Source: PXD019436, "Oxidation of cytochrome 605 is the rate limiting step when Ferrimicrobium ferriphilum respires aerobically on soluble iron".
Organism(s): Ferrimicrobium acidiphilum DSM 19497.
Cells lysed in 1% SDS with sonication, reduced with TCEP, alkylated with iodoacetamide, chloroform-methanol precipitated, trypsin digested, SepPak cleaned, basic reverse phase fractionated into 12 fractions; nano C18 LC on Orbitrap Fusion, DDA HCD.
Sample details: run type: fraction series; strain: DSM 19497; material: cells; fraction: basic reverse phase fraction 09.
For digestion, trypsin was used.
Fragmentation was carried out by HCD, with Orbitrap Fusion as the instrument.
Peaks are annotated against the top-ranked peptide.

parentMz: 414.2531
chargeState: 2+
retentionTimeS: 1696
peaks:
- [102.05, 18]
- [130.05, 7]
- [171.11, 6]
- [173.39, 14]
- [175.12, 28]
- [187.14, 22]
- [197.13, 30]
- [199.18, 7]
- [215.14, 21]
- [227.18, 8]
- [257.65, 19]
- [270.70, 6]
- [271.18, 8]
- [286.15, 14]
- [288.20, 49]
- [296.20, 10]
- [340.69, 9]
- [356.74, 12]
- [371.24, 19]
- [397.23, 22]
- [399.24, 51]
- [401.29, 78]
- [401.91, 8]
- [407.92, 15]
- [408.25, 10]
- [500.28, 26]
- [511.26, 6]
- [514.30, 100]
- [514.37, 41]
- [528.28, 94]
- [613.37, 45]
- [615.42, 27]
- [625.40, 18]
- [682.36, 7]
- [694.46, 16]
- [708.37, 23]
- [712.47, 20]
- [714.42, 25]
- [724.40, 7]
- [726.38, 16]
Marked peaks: {"y1 +R": 175.12, "y2 +L": 288.20, "y4 +PE": 514.30, "y4++": 257.65, "y5 +V": 613.37, "y6 +T": 714.42, "b2 +LT": 215.14, "y2-NH3": 271.18, "y3-H2O": 399.24, "b2-H2O": 197.13, "b3-H2O": 296.20, "a2": 187.14, "Imm-E": 102.05}
Likeliest peptide: LTVPELR
Confidence: high
Also possible: none found
Modified residues: none
Error: +0.5 ppm
Intensity explained: 44%
Neutral mass: 826.492 Da
Order taken from the database: P4-E5